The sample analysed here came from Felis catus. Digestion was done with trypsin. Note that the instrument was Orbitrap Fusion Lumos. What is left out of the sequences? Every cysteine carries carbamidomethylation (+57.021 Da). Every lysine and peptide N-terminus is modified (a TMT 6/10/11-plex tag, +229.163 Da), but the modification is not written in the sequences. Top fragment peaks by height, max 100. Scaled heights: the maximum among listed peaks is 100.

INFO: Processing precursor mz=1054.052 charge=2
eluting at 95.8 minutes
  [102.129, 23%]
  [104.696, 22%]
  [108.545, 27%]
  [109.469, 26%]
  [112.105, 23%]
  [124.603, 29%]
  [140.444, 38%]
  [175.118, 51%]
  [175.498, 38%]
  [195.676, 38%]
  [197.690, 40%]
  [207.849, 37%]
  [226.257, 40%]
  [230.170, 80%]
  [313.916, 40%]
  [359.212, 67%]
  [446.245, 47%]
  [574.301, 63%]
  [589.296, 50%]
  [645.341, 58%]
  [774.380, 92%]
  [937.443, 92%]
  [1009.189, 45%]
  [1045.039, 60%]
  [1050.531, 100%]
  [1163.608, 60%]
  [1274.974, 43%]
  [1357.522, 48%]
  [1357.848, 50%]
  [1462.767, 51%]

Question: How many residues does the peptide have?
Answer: 16 amino acid residues.

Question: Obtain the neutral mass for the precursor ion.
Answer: Subtract 1.00728 from the m/z and multiply the result by 2: 2106.089 Da.

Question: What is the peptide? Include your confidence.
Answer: ESQAEYLLQVQAQNTR
ID confidence: very high
Other candidates: n/a

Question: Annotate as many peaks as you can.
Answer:
175.118: y1
230.170: intact tag
359.212: b1
446.245: b2
574.301: b3
589.296: y5
645.341: b4
774.380: b5
937.443: b6
1045.039: precursor-H2O++
1050.531: b7
1163.608: b8
1462.767: y12

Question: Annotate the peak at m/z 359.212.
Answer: It is b1 at m/z 359.212: the first residue (E), charge 1+.

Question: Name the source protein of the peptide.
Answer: Cadherin domain-containing protein (CDH16, A0ABI7W4K3), residues 297 to 312.

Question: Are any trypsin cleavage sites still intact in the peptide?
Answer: Missed sites: 0.